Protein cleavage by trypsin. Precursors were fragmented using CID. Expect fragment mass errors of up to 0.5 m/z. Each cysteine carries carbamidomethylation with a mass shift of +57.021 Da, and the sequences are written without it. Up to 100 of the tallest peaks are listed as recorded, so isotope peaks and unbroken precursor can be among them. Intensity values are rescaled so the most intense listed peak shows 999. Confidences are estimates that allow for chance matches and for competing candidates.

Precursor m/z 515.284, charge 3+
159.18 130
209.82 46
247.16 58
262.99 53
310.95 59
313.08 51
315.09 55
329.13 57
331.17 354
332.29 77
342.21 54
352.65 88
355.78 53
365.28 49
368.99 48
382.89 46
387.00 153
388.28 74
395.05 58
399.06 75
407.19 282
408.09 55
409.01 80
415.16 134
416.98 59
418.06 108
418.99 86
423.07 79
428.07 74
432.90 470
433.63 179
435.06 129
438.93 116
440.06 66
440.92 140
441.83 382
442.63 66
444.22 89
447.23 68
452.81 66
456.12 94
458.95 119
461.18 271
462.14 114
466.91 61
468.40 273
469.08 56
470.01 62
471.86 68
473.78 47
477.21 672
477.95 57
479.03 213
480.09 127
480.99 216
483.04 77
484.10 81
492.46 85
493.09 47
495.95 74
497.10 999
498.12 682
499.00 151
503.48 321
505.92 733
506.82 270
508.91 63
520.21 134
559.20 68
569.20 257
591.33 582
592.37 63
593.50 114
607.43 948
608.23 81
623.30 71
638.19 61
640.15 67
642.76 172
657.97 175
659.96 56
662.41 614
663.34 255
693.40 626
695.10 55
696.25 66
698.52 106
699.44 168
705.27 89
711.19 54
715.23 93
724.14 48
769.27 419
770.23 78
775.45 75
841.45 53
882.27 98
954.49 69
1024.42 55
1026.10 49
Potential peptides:
1) SAATPPDELAALFLK | confident
Modifications: none; Formula: C71H114N16O22; Calculated monoisotopic mass: 1542.8294 Da; Backbone bonds with an ion: 12 of 14; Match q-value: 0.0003; Precursor neutral mass: 1542.830 Da; Residues the ladder does not order: S1-A2, P6-D7
Explained peaks:
y3	407.19
y4	520.21
y5	591.33
y6	662.41
y7	775.45
y7++	388.28
y8++	452.81
y11++	607.43
y12++	657.97
y13++	693.40
b4	331.17
b5	428.07
b7	640.15
b8	769.27
b9	882.27
b9++	441.83
b10++	477.21
b11	1024.42
b12++	569.20
b13++	642.76
b14++	699.44
b4-H2O	313.08
b9-H2O++	432.90
b10-H2O++	468.40
y3 iso1	408.09
y5 iso1	592.37
y6 iso1	663.34
b8 iso1	770.23